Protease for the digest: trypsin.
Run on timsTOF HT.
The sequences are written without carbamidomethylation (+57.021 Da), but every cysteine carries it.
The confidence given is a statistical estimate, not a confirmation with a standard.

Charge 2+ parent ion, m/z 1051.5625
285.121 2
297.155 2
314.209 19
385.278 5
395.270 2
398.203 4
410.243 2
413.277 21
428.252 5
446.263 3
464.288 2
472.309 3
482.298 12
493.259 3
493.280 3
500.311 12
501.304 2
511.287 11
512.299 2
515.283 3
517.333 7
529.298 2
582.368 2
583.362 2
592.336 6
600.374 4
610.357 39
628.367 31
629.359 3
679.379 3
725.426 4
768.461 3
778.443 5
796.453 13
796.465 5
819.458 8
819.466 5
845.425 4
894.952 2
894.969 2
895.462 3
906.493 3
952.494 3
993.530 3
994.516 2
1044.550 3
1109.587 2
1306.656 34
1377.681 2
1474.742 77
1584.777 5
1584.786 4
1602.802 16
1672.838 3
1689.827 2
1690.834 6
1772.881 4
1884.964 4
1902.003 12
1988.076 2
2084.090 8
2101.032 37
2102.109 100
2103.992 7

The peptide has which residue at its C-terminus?
K = lysine.

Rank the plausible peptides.
SILVSQPAPSESSPYLDIAK [99%]

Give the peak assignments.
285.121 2 unknown
297.155 2 internal QPA
314.209 19 b3
385.278 5 unknown
395.270 2 b4-18
398.203 4 unknown
410.243 2 unknown
413.277 21 b4
428.252 5 y4-18
446.263 3 y4
464.288 2 unknown
472.309 3 unknown
482.298 12 b5-18
493.259 3 unknown
493.280 3 unknown
500.311 12 b5
501.304 2 unknown
511.287 11 unknown
512.299 2 unknown
515.283 3 unknown
517.333 7 unknown
529.298 2 unknown
582.368 2 unknown
583.362 2 unknown
592.336 6 unknown
600.374 4 a6
610.357 39 b6-18
628.367 31 b6
629.359 3 unknown
679.379 3 unknown
725.426 4 b7
768.461 3 a8
778.443 5 b8-18
796.453 13 b8
796.465 5 unknown
819.458 8 y7
819.466 5 unknown
845.425 4 y16^2
894.952 2 y17^2
894.969 2 unknown
895.462 3 unknown
906.493 3 y8
952.494 3 unknown
993.530 3 y9
994.516 2 unknown
1044.550 3 unknown
1109.587 2 b11
1306.656 34 y12
1377.681 2 y13
1474.742 77 y14
1584.777 5 unknown
1584.786 4 y15-18
1602.802 16 y15
1672.838 3 y16-17
1689.827 2 y16
1690.834 6 unknown
1772.881 4 unknown
1884.964 4 b18
1902.003 12 y18
1988.076 2 unknown
2084.090 8 unknown
2101.032 37 unknown
2102.109 100 parent
2103.992 7 unknown

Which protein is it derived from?
Uroporphyrinogen-III synthase (D1631_02310, A0A3M7TLA0), residues 5 to 24.

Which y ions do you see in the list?
y4, y7, y8, y9, y12, y13, y14, y15, y16, y17 and y18.

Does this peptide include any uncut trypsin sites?
The peptide contains none.

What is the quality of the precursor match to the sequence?
Referenced to the computed m/z of 1051.5544, the error is +7.7 ppm.